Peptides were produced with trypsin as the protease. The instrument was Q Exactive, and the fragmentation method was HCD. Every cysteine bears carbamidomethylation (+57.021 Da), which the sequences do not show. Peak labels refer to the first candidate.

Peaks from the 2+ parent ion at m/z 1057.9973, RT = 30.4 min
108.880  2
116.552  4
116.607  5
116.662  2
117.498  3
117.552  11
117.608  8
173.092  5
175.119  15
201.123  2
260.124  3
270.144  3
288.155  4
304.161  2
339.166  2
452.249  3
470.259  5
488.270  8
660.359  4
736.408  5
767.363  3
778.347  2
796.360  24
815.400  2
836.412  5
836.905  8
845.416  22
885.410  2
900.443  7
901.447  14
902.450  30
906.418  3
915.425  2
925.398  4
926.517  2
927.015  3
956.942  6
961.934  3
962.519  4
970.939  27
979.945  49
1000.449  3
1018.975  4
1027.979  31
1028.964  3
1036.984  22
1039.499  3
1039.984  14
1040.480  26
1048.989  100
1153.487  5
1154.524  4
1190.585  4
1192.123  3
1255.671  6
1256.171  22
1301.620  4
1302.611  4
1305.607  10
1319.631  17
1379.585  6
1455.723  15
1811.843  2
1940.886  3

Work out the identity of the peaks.
y1 (175.119); y2 (304.161); y5 (736.408); y9 (1190.585); y10 (1319.631); y12 2+ (767.363); y13 2+ (845.416); b6 (796.360); b7 (925.398); b9 (1153.487); b11 (1379.585); b14 (1811.843); b14 2+ (906.418); b15 (1940.886); b15 2+ (970.939); y10-H2O (1301.620); y10-NH3 (1302.611); y13-H2O 2+ (836.412); y13-NH3 2+ (836.905); b6-H2O (778.347); b15-H2O 2+ (961.934); precursor-H2O 2+ (1048.989)

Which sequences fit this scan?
{"YFDRVDENNPEYLRER": "99%"}

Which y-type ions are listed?
y1, y2, y5, y9, y10, y12 and y13.

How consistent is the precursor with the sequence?
With a calculated m/z of 1057.9981, the error comes to -0.8 ppm.

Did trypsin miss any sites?
The chain stayed uncut after R4 and R14, which makes 2.